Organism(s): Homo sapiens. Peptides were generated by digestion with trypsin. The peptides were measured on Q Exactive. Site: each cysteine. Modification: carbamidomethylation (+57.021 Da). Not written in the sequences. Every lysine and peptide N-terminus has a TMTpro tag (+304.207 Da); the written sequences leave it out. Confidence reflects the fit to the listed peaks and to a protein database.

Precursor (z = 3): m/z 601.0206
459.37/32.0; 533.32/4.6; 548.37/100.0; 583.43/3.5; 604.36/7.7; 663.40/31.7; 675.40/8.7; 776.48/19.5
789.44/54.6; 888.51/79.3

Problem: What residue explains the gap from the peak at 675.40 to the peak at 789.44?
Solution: Here the gap is 114.04, a match for asparagine (N) with its residue mass of 114.04.

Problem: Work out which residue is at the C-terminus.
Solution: Lysine, symbol K.

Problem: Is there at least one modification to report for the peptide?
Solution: No reportable modification.

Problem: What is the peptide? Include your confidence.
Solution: VEAANVHIDPK (confident, 99%)

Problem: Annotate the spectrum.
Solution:
b2	533.32
y2	548.37
b3	604.36
y3	663.40
b4	675.40
y4	776.48
b5	789.44
b6	888.51

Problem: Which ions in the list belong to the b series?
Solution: b2, b3, b4, b5 and b6.